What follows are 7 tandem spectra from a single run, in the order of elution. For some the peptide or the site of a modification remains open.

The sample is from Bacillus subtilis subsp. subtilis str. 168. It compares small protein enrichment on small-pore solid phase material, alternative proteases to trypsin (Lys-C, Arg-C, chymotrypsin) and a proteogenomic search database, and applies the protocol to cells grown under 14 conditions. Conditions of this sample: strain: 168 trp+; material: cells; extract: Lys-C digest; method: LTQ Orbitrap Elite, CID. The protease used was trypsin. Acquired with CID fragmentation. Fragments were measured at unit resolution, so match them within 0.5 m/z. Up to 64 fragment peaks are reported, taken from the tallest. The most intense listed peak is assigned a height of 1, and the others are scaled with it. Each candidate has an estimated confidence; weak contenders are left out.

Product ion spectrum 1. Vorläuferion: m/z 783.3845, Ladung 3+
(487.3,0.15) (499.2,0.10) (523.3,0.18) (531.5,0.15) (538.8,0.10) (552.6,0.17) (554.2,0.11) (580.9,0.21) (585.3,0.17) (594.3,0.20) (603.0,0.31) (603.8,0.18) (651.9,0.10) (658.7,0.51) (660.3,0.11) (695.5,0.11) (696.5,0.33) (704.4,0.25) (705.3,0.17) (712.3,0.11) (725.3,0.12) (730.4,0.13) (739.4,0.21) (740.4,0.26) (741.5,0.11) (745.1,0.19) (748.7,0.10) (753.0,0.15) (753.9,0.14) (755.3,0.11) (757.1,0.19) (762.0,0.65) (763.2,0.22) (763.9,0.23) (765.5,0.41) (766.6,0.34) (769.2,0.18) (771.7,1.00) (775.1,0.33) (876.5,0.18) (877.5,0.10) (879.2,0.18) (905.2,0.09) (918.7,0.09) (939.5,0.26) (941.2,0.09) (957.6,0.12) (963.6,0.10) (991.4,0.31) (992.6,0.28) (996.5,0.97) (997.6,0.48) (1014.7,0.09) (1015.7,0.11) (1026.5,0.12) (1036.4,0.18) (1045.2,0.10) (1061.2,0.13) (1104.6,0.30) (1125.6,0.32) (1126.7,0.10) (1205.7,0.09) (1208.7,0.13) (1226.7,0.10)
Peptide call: [Carbamyl]-NTENRAFDLTEGDTPIAEALK
Match confidence: 0.75
Runners-up: other [0.25]
Peak labels:
(487.3,0.15)[n/a] (499.2,0.10)[n/a] (523.3,0.18)[n/a] (531.5,0.15)[y5] (538.8,0.10)[n/a] (552.6,0.17)[n/a] (554.2,0.11)[n/a] (580.9,0.21)[n/a] (585.3,0.17)[n/a] (594.3,0.20)[n/a] (603.0,0.31)[n/a] (603.8,0.18)[n/a] (651.9,0.10)[n/a] (658.7,0.51)[n/a] (660.3,0.11)[n/a] (695.5,0.11)[n/a] (696.5,0.33)[b12²⁺] (704.4,0.25)[n/a] (705.3,0.17)[n/a] (712.3,0.11)[n/a] (725.3,0.12)[n/a] (730.4,0.13)[n/a] (739.4,0.21)[n/a] (740.4,0.26)[n/a] (741.5,0.11)[n/a] (745.1,0.19)[n/a] (748.7,0.10)[n/a] (753.0,0.15)[n/a] (753.9,0.14)[n/a] (755.3,0.11)[n/a] (757.1,0.19)[n/a] (762.0,0.65)[n/a] (763.2,0.22)[n/a] (763.9,0.23)[n/a] (765.5,0.41)[n/a] (766.6,0.34)[n/a] (769.2,0.18)[n/a] (771.7,1.00)[n/a] (775.1,0.33)[n/a] (876.5,0.18)[b7] (877.5,0.10)[b7 M+1] (879.2,0.18)[n/a] (905.2,0.09)[n/a] (918.7,0.09)[n/a] (939.5,0.26)[n/a] (941.2,0.09)[n/a] (957.6,0.12)[y9] (963.6,0.10)[n/a] (991.4,0.31)[b8] (992.6,0.28)[n/a] (996.5,0.97)[n/a] (997.6,0.48)[n/a] (1014.7,0.09)[y10] (1015.7,0.11)[n/a] (1026.5,0.12)[n/a] (1036.4,0.18)[n/a] (1045.2,0.10)[b19²⁺] (1061.2,0.13)[n/a] (1104.6,0.30)[b9] (1125.6,0.32)[n/a] (1126.7,0.10)[n/a] (1205.7,0.09)[b10] (1208.7,0.13)[n/a] (1226.7,0.10)[n/a]

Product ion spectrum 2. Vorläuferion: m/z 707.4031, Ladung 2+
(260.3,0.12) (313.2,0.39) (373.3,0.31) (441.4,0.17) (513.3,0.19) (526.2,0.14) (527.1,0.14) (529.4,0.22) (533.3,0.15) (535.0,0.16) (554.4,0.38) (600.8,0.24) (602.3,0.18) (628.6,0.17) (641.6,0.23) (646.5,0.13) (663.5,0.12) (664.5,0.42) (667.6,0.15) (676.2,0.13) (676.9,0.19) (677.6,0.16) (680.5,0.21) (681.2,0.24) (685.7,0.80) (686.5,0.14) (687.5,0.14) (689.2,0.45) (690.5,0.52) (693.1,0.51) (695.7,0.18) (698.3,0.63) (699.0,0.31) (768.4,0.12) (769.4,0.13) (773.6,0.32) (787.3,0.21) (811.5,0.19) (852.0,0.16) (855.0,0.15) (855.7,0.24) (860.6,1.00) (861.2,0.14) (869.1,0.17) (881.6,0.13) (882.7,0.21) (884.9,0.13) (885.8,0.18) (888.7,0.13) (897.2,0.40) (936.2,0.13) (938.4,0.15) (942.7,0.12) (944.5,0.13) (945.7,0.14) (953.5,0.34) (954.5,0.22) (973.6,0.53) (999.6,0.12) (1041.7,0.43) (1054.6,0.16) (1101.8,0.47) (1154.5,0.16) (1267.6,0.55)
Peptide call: [Carbamyl]-GLVQISDEGVLLK
Match confidence: 0.90
Elemental formula: C62H108N16O21
Bonds covered: 10 of 12
From protein: Aspartyl/glutamyl-tRNA(Asn/Gln) amidotransferase subunit B (gatB, O30509)
Taxon: Bacillus subtilis
Peak labels:
(260.3,0.12)[y2] (313.2,0.39)[b3] (373.3,0.31)[y3] (441.4,0.17)[b4] (513.3,0.19)[n/a] (526.2,0.14)[n/a] (527.1,0.14)[n/a] (529.4,0.22)[y5] (533.3,0.15)[n/a] (535.0,0.16)[n/a] (554.4,0.38)[b5] (600.8,0.24)[y11²⁺] (602.3,0.18)[n/a] (628.6,0.17)[n/a] (641.6,0.23)[b6 or y6-NH3] (646.5,0.13)[n/a] (663.5,0.12)[n/a] (664.5,0.42)[n/a] (667.6,0.15)[n/a] (676.2,0.13)[n/a] (676.9,0.19)[n/a] (677.6,0.16)[n/a] (680.5,0.21)[n/a] (681.2,0.24)[n/a] (685.7,0.80)[n/a] (686.5,0.14)[n/a] (687.5,0.14)[n/a] (689.2,0.45)[n/a] (690.5,0.52)[n/a] (693.1,0.51)[n/a] (695.7,0.18)[n/a] (698.3,0.63)[parent-H2O²⁺] (699.0,0.31)[n/a] (768.4,0.12)[n/a] (769.4,0.13)[n/a] (773.6,0.32)[y7] (787.3,0.21)[n/a] (811.5,0.19)[n/a] (852.0,0.16)[n/a] (855.0,0.15)[n/a] (855.7,0.24)[n/a] (860.6,1.00)[y8] (861.2,0.14)[n/a] (869.1,0.17)[n/a] (881.6,0.13)[n/a] (882.7,0.21)[n/a] (884.9,0.13)[n/a] (885.8,0.18)[n/a] (888.7,0.13)[n/a] (897.2,0.40)[n/a] (936.2,0.13)[n/a] (938.4,0.15)[n/a] (942.7,0.12)[b9] (944.5,0.13)[n/a] (945.7,0.14)[n/a] (953.5,0.34)[n/a] (954.5,0.22)[n/a] (973.6,0.53)[y9] (999.6,0.12)[n/a] (1041.7,0.43)[b10] (1054.6,0.16)[n/a] (1101.8,0.47)[y10] (1154.5,0.16)[b11] (1267.6,0.55)[b12]

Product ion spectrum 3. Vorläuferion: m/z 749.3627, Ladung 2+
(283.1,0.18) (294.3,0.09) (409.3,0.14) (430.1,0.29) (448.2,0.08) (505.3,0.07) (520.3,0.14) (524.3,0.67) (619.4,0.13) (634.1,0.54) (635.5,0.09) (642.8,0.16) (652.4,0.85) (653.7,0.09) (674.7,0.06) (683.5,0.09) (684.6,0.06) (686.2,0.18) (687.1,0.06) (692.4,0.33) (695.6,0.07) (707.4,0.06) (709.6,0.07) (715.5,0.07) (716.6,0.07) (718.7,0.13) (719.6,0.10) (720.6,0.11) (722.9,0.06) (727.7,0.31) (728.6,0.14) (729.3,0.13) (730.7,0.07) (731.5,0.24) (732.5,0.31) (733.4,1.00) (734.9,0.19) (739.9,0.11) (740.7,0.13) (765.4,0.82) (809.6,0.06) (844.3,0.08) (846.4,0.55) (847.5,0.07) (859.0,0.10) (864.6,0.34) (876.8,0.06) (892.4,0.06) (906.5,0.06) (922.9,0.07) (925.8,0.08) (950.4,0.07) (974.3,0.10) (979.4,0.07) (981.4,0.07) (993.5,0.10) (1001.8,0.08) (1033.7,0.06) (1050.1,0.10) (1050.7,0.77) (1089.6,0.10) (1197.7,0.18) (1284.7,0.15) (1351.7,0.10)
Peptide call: [Carbamyl]-AVSFGEVLQDDFK
Match confidence: 0.90
Elemental formula: C67H100N16O23
Bonds covered: 12 of 12
From protein: Serine hydroxymethyltransferase (glyA, P39148)
Taxon: Bacillus subtilis
Peak labels:
(283.1,0.18)[b3-H2O] (294.3,0.09)[y2] (409.3,0.14)[y3] (430.1,0.29)[b4-H2O] (448.2,0.08)[b4] (505.3,0.07)[b5] (520.3,0.14)[n/a] (524.3,0.67)[y4] (619.4,0.13)[n/a] (634.1,0.54)[y11-H2O²⁺] (635.5,0.09)[n/a] (642.8,0.16)[y11²⁺] (652.4,0.85)[y5] (653.7,0.09)[n/a] (674.7,0.06)[n/a] (683.5,0.09)[y12-H2O²⁺] (684.6,0.06)[n/a] (686.2,0.18)[n/a] (687.1,0.06)[n/a] (692.4,0.33)[y12²⁺] (695.6,0.07)[n/a] (707.4,0.06)[n/a] (709.6,0.07)[n/a] (715.5,0.07)[b7-H2O] (716.6,0.07)[n/a] (718.7,0.13)[n/a] (719.6,0.10)[n/a] (720.6,0.11)[n/a] (722.9,0.06)[n/a] (727.7,0.31)[n/a] (728.6,0.14)[n/a] (729.3,0.13)[n/a] (730.7,0.07)[n/a] (731.5,0.24)[n/a] (732.5,0.31)[n/a] (733.4,1.00)[b7] (734.9,0.19)[n/a] (739.9,0.11)[n/a] (740.7,0.13)[parent-H2O²⁺] (765.4,0.82)[y6] (809.6,0.06)[n/a] (844.3,0.08)[n/a] (846.4,0.55)[b8] (847.5,0.07)[n/a] (859.0,0.10)[n/a] (864.6,0.34)[y7] (876.8,0.06)[n/a] (892.4,0.06)[n/a] (906.5,0.06)[n/a] (922.9,0.07)[n/a] (925.8,0.08)[n/a] (950.4,0.07)[n/a] (974.3,0.10)[n/a] (979.4,0.07)[n/a] (981.4,0.07)[n/a] (993.5,0.10)[y8] (1001.8,0.08)[n/a] (1033.7,0.06)[y9-NH3] (1050.1,0.10)[n/a] (1050.7,0.77)[y9] (1089.6,0.10)[b10] (1197.7,0.18)[y10] (1284.7,0.15)[y11] (1351.7,0.10)[b12]

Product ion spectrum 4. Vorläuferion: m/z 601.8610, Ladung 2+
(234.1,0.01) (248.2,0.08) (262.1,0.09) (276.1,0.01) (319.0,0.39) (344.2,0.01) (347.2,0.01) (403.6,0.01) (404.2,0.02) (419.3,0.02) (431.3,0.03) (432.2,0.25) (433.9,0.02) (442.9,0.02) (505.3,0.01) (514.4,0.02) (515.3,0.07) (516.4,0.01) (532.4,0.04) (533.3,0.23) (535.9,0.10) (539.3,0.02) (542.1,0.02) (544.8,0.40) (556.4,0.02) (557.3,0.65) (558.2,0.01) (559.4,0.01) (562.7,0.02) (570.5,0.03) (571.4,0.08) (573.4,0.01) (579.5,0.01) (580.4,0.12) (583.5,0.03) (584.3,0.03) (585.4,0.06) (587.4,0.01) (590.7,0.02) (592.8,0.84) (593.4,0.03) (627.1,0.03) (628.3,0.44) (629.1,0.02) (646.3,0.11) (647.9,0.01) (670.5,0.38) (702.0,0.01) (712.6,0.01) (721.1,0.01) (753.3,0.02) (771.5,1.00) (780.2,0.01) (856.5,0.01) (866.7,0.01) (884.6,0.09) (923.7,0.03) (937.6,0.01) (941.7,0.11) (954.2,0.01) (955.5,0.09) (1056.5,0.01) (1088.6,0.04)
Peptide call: [Carbamyl]-AFGLTIPLVTK
Match confidence: 0.90
Elemental formula: C57H95N13O15
Bonds covered: 7 of 10
From protein: Tyrosine--tRNA ligase 1 (tyrS1, P22326)
Taxon: Bacillus subtilis
Peak labels:
(234.1,0.01)[n/a] (248.2,0.08)[y2] (262.1,0.09)[b2] (276.1,0.01)[n/a] (319.0,0.39)[b3] (344.2,0.01)[n/a] (347.2,0.01)[n/a] (403.6,0.01)[n/a] (404.2,0.02)[a4] (419.3,0.02)[n/a] (431.3,0.03)[n/a] (432.2,0.25)[b4] (433.9,0.02)[n/a] (442.9,0.02)[y8²⁺] (505.3,0.01)[n/a] (514.4,0.02)[n/a] (515.3,0.07)[b5-H2O] (516.4,0.01)[b5-H2O M+1] (532.4,0.04)[n/a] (533.3,0.23)[b5] (535.9,0.10)[y10-H2O²⁺] (539.3,0.02)[y5-H2O] (542.1,0.02)[n/a] (544.8,0.40)[y10²⁺] (556.4,0.02)[n/a] (557.3,0.65)[y5] (558.2,0.01)[y5 M+1] (559.4,0.01)[n/a] (562.7,0.02)[n/a] (570.5,0.03)[n/a] (571.4,0.08)[n/a] (573.4,0.01)[n/a] (579.5,0.01)[n/a] (580.4,0.12)[n/a] (583.5,0.03)[n/a] (584.3,0.03)[n/a] (585.4,0.06)[n/a] (587.4,0.01)[n/a] (590.7,0.02)[n/a] (592.8,0.84)[parent-H2O²⁺] (593.4,0.03)[n/a] (627.1,0.03)[n/a] (628.3,0.44)[b6-H2O] (629.1,0.02)[n/a] (646.3,0.11)[b6] (647.9,0.01)[n/a] (670.5,0.38)[y6] (702.0,0.01)[n/a] (712.6,0.01)[n/a] (721.1,0.01)[n/a] (753.3,0.02)[n/a] (771.5,1.00)[y7] (780.2,0.01)[n/a] (856.5,0.01)[n/a] (866.7,0.01)[n/a] (884.6,0.09)[y8] (923.7,0.03)[y9-H2O] (937.6,0.01)[n/a] (941.7,0.11)[y9] (954.2,0.01)[n/a] (955.5,0.09)[b9] (1056.5,0.01)[n/a] (1088.6,0.04)[y10]

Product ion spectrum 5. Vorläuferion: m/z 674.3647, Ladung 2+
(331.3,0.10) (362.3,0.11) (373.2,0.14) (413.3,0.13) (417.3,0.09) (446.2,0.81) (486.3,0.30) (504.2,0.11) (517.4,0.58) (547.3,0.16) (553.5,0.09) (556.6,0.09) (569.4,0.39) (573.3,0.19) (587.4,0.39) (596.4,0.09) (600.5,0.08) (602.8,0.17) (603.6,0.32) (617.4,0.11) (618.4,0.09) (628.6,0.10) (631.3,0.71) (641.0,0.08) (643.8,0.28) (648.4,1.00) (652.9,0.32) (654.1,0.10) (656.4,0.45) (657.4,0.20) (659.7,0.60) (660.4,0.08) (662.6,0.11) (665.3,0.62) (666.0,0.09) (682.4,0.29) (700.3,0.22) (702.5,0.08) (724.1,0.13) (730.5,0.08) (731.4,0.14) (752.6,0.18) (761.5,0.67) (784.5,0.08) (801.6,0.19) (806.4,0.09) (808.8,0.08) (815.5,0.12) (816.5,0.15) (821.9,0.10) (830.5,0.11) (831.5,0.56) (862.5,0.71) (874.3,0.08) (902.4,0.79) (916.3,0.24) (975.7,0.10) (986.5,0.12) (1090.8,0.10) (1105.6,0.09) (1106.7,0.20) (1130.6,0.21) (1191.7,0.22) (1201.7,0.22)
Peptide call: [Carbamyl]-ITDLTLMADIAK
Match confidence: 0.90
Elemental formula: C58H102N14O20S
Bonds covered: 10 of 11
From protein: Cystathionine gamma-lyase (mccB, O05394)
Taxon: Bacillus subtilis
Peak labels:
(331.3,0.10)[y3] (362.3,0.11)[n/a] (373.2,0.14)[b3] (413.3,0.13)[n/a] (417.3,0.09)[n/a] (446.2,0.81)[y4] (486.3,0.30)[b4] (504.2,0.11)[n/a] (517.4,0.58)[y5] (547.3,0.16)[n/a] (553.5,0.09)[n/a] (556.6,0.09)[n/a] (569.4,0.39)[b5-H2O] (573.3,0.19)[n/a] (587.4,0.39)[b5] (596.4,0.09)[y11²⁺] (600.5,0.08)[n/a] (602.8,0.17)[n/a] (603.6,0.32)[n/a] (617.4,0.11)[n/a] (618.4,0.09)[n/a] (628.6,0.10)[n/a] (631.3,0.71)[n/a] (641.0,0.08)[n/a] (643.8,0.28)[n/a] (648.4,1.00)[y6] (652.9,0.32)[n/a] (654.1,0.10)[n/a] (656.4,0.45)[n/a] (657.4,0.20)[n/a] (659.7,0.60)[n/a] (660.4,0.08)[n/a] (662.6,0.11)[n/a] (665.3,0.62)[parent-H2O²⁺] (666.0,0.09)[n/a] (682.4,0.29)[b6-H2O] (700.3,0.22)[n/a] (702.5,0.08)[n/a] (724.1,0.13)[n/a] (730.5,0.08)[n/a] (731.4,0.14)[n/a] (752.6,0.18)[n/a] (761.5,0.67)[y7] (784.5,0.08)[n/a] (801.6,0.19)[n/a] (806.4,0.09)[n/a] (808.8,0.08)[n/a] (815.5,0.12)[n/a] (816.5,0.15)[n/a] (821.9,0.10)[n/a] (830.5,0.11)[n/a] (831.5,0.56)[b7] (862.5,0.71)[y8] (874.3,0.08)[n/a] (902.4,0.79)[b8] (916.3,0.24)[n/a] (975.7,0.10)[y9] (986.5,0.12)[n/a] (1090.8,0.10)[n/a] (1105.6,0.09)[n/a] (1106.7,0.20)[n/a] (1130.6,0.21)[b10] (1191.7,0.22)[y11] (1201.7,0.22)[b11]

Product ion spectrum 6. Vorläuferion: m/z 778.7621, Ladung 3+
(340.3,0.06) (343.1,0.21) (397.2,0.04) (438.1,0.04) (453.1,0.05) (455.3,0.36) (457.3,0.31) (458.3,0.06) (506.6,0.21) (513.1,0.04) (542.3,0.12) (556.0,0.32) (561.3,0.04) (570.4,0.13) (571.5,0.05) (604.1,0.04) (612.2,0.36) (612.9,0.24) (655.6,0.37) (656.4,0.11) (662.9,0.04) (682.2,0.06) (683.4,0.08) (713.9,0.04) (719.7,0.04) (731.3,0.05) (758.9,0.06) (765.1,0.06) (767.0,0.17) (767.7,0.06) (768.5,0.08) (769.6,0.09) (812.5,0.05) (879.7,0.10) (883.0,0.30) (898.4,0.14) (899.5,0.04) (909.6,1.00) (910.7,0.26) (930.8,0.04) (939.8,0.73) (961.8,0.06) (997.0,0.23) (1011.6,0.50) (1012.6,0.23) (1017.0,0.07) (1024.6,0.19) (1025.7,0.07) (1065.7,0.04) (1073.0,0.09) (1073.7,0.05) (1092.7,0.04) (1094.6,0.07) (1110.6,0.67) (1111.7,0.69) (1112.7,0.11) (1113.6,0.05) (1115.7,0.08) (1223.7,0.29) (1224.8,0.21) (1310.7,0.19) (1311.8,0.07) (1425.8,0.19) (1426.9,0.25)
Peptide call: [Carbamyl]-ADIFSAHLLVLSDPELLNPVK
Match confidence: 0.65
Runners-up: other [0.35]
Peak labels:
(340.3,0.06)[n/a] (343.1,0.21)[b3 or y3] (397.2,0.04)[n/a] (438.1,0.04)[n/a] (453.1,0.05)[n/a] (455.3,0.36)[y8²⁺] (457.3,0.31)[y4] (458.3,0.06)[y4 M+1] (506.6,0.21)[b9²⁺] (513.1,0.04)[n/a] (542.3,0.12)[n/a] (556.0,0.32)[b10²⁺] (561.3,0.04)[n/a] (570.4,0.13)[y5] (571.5,0.05)[y5 M+1] (604.1,0.04)[n/a] (612.2,0.36)[n/a] (612.9,0.24)[n/a] (655.6,0.37)[b12²⁺] (656.4,0.11)[n/a] (662.9,0.04)[n/a] (682.2,0.06)[n/a] (683.4,0.08)[y6] (713.9,0.04)[n/a] (719.7,0.04)[n/a] (731.3,0.05)[n/a] (758.9,0.06)[n/a] (765.1,0.06)[n/a] (767.0,0.17)[n/a] (767.7,0.06)[n/a] (768.5,0.08)[n/a] (769.6,0.09)[n/a] (812.5,0.05)[y7] (879.7,0.10)[y16²⁺] (883.0,0.30)[b16²⁺] (898.4,0.14)[b8] (899.5,0.04)[b8 M+1] (909.6,1.00)[y8] (910.7,0.26)[y8 M+1] (930.8,0.04)[n/a] (939.8,0.73)[b17²⁺] (961.8,0.06)[n/a] (997.0,0.23)[y18²⁺ or b18²⁺] (1011.6,0.50)[b9] (1012.6,0.23)[b9 M+1] (1017.0,0.07)[n/a] (1024.6,0.19)[y9] (1025.7,0.07)[y9 M+1] (1065.7,0.04)[n/a] (1073.0,0.09)[n/a] (1073.7,0.05)[n/a] (1092.7,0.04)[b10-H2O] (1094.6,0.07)[n/a] (1110.6,0.67)[b10 or y20²⁺] (1111.7,0.69)[y10] (1112.7,0.11)[y10 M+1] (1113.6,0.05)[n/a] (1115.7,0.08)[n/a] (1223.7,0.29)[b11] (1224.8,0.21)[n/a] (1310.7,0.19)[b12] (1311.8,0.07)[b12 M+1] (1425.8,0.19)[b13] (1426.9,0.25)[n/a]

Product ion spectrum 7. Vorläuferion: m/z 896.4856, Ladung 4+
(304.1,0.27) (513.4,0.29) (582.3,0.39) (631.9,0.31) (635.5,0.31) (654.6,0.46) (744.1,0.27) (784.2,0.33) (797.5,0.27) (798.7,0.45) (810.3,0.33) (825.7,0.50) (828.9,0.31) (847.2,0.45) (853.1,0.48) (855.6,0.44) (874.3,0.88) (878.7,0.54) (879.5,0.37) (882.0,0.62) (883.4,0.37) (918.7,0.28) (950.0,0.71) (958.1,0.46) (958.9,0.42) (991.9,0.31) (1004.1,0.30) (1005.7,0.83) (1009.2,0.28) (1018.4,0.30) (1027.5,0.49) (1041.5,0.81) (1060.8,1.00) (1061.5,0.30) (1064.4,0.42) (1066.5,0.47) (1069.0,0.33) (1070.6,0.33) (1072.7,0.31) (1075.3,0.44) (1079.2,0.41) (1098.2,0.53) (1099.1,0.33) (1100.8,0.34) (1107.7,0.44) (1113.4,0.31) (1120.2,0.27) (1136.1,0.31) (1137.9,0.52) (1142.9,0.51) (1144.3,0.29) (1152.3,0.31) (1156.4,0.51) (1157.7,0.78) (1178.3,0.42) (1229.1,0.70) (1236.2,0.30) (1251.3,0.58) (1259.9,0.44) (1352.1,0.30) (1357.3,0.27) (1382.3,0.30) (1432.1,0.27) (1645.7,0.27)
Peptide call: [Carbamyl]-EMLPIVDKPTIQYIIEEAVEAGIEDIIIVTGK
Match confidence: 0.25
Runners-up: EMLPIVDK[Carbamyl]PTIQYIIEEAVEAGIEDIIIVTGK [0.10]; other [0.65]
Peak labels under the best match:
(304.1,0.27)[b2] (513.4,0.29)[n/a] (582.3,0.39)[n/a] (631.9,0.31)[n/a] (635.5,0.31)[n/a] (654.6,0.46)[n/a] (744.1,0.27)[n/a] (784.2,0.33)[n/a] (797.5,0.27)[n/a] (798.7,0.45)[n/a] (810.3,0.33)[n/a] (825.7,0.50)[n/a] (828.9,0.31)[y16²⁺] (847.2,0.45)[n/a] (853.1,0.48)[n/a] (855.6,0.44)[n/a] (874.3,0.88)[n/a] (878.7,0.54)[n/a] (879.5,0.37)[n/a] (882.0,0.62)[n/a] (883.4,0.37)[n/a] (918.7,0.28)[n/a] (950.0,0.71)[y18²⁺] (958.1,0.46)[n/a] (958.9,0.42)[n/a] (991.9,0.31)[n/a] (1004.1,0.30)[n/a] (1005.7,0.83)[n/a] (1009.2,0.28)[n/a] (1018.4,0.30)[n/a] (1027.5,0.49)[n/a] (1041.5,0.81)[n/a] (1060.8,1.00)[n/a] (1061.5,0.30)[n/a] (1064.4,0.42)[b18²⁺] (1066.5,0.47)[b9] (1069.0,0.33)[n/a] (1070.6,0.33)[n/a] (1072.7,0.31)[n/a] (1075.3,0.44)[n/a] (1079.2,0.41)[n/a] (1098.2,0.53)[n/a] (1099.1,0.33)[n/a] (1100.8,0.34)[y10] (1107.7,0.44)[n/a] (1113.4,0.31)[n/a] (1120.2,0.27)[n/a] (1136.1,0.31)[n/a] (1137.9,0.52)[y31³⁺] (1142.9,0.51)[n/a] (1144.3,0.29)[n/a] (1152.3,0.31)[y21²⁺] (1156.4,0.51)[n/a] (1157.7,0.78)[y11] (1178.3,0.42)[b20²⁺] (1229.1,0.70)[n/a] (1236.2,0.30)[n/a] (1251.3,0.58)[n/a] (1259.9,0.44)[n/a] (1352.1,0.30)[n/a] (1357.3,0.27)[n/a] (1382.3,0.30)[n/a] (1432.1,0.27)[n/a] (1645.7,0.27)[n/a]